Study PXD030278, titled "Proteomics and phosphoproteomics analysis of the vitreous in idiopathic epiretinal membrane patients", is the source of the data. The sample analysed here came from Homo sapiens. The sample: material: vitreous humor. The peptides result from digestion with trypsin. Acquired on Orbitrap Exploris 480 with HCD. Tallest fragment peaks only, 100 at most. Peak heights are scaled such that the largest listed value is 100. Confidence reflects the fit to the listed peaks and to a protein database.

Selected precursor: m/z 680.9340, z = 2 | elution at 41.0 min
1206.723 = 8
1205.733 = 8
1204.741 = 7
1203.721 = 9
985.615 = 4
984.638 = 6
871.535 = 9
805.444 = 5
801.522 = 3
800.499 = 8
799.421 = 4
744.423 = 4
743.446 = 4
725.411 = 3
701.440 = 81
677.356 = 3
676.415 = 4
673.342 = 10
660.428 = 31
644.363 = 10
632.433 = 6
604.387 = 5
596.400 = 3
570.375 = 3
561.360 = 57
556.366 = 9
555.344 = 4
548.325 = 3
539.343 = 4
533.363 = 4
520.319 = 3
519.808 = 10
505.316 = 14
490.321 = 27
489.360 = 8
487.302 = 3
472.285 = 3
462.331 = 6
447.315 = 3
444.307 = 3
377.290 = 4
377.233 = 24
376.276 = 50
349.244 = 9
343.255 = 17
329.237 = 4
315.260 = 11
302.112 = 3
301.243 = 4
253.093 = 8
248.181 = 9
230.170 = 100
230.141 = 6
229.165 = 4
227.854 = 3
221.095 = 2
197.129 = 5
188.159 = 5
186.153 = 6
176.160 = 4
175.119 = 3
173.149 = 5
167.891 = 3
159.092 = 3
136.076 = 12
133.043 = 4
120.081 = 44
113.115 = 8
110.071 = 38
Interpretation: (tmt)-FLAVPVEK(tmt)
Probability correct: 99%
Alternatives: n/a
Backbone bonds with an ion: 7 of 7 | Source protein: Alpha-2-macroglobulin (A2M, P01023) | Protein positions: 834-841 | Protein's organism: Homo sapiens | Termini: one end was not made by the enzyme | Residues whose order the peaks leave open: none
Peak annotations: tag ion = 230.17, y_4 = 701.44, b_3 = 561.36, y_1 = 376.28, imm. F = 120.08, b_4 = 660.43, b_2 = 490.32, b_1 = 377.23, y_2 = 505.32, a_1 = 349.24, y_6 = 871.54, y_5 = 800.50, y_7 = 984.64, a_2 = 462.33, a_4 = 632.43, int. VP = 197.13, y_3 = 604.39, a_3 = 533.36, y_2-H2O = 487.30